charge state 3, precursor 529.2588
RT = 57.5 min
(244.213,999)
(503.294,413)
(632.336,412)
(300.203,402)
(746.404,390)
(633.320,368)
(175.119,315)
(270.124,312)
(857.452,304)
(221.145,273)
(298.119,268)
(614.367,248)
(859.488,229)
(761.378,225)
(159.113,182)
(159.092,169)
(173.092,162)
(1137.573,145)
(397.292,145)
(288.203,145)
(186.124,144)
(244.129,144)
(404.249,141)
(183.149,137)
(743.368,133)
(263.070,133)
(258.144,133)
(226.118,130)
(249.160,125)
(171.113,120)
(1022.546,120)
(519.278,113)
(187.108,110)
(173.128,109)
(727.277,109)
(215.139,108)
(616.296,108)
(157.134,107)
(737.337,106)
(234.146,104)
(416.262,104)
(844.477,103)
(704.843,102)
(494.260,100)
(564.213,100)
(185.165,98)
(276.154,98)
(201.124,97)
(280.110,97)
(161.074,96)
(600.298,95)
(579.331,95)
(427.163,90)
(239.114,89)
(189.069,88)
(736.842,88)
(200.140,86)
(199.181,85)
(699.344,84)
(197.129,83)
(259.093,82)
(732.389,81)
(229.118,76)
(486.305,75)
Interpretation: IGMM[Oxidation]DYLLNDKEK
Confidence: moderate
Also possible: IGM[Oxidation]MDYLLNDKEK [very weak]
Same sequence; the site is what is uncertain.
Source protein: UDP-glucose:glycoprotein glucosyltransferase, putative (EHI_015280, C4M0W6)
Location: 232-244
Taxon: Entamoeba histolytica
Fragment matches, assuming the first:
m/z 171.113: b2
m/z 258.144: y2-H2O
m/z 276.154: y2
m/z 404.249: y3
m/z 519.278: y4
m/z 564.213: b5
m/z 616.296: y5-NH3
m/z 633.320: y5
m/z 704.843: y12-CH4SO 2+
m/z 727.277: b6
m/z 736.842: y12 2+
m/z 737.337: y12 2+ isotope
m/z 746.404: y6
m/z 859.488: y7
m/z 1022.546: y8
m/z 1137.573: y9

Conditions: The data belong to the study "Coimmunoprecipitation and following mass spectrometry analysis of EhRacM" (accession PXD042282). The sample is from Entamoeba histolytica HM-1:IMSS. Experimental condition: strain: HM-1:IMSS; material: trophozoites; genotype: empty vector (pEhEx-HA mock); treatment: DSP crosslinking; medium: BIS medium; extract: anti-HA co-immunoprecipitation eluate. The protease used was trypsin. Mass spectrometer used: Orbitrap Fusion Lumos.